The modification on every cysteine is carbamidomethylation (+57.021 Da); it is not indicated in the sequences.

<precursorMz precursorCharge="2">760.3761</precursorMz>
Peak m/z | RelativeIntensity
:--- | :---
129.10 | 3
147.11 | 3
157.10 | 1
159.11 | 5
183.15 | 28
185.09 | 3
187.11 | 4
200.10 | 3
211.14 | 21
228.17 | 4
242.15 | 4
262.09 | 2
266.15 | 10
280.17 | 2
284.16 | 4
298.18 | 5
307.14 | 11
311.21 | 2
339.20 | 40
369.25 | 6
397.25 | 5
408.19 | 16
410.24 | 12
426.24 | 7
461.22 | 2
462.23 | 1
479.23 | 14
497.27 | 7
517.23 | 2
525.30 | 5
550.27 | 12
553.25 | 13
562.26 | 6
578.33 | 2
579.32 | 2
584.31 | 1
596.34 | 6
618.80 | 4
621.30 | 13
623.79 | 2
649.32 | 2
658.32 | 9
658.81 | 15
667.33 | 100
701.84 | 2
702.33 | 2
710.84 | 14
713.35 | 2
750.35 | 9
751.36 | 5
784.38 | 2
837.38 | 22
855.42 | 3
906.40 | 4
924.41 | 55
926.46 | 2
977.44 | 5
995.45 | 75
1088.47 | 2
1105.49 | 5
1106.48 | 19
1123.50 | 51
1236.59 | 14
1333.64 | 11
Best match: VSPLQASSEAAATCK (confidence 0.99)
Modified residues: only the fixed ones | Formula: C62H106N18O24S | Mass error: +1.9 ppm | Explained intensity: 96% | Bond coverage: 14 of 14 | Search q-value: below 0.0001 | Measured neutral mass: 1518.738 Da | Order not fixed by the main ion series: none
Assignments:
147.11  y1
307.14  y2
408.19  y3
479.23  y4
550.27  y5
621.30  y6
750.35  y7
837.38  y8
924.41  y9
995.45  y10
1123.50  y11
562.26  y11++
1236.59  y12
618.80  y12++
1333.64  y13
667.33  y13++
710.84  y14++
187.11  b2
284.16  b3
397.25  b4
525.30  b5
596.34  b6
129.10  y1-H2O
461.22  y4-H2O
906.40  y9-H2O
977.44  y10-H2O
1105.49  y11-H2O
1106.48  y11-NH3
553.25  y11-H2O++
658.32  y13-H2O++
658.81  y13-NH3++
701.84  y14-H2O++
702.33  y14-NH3++
266.15  b3-H2O
578.33  b6-H2O
579.32  b6-NH3
159.11  a2
369.25  a4
157.10  internal SP-CO
183.15  internal PL-CO
185.09  internal SP
200.10  internal QA
211.14  internal PL
242.15  internal LQ
262.09  internal TC
280.17  internal SPL-H2O
298.18  internal SPL
339.20  internal PLQ
410.24  internal PLQA
426.24  internal SPLQ
497.27  internal PLQAS
584.31  internal PLQASS

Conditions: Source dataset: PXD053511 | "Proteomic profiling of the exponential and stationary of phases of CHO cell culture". Sample organism: Cricetulus griseus. Experimental condition: strain: CHO-K1GS (non-antibody producing); material: cell pellet; medium: CD FortiCHO with 4 mM L-glutamine; treatment: cycloheximide before harvest; dose: 100 µg/ml for 5 min; time: 96 h (exponential phase). Digested with trypsin. Spectra were acquired by HCD fragmentation; the instrument was Orbitrap Eclipse.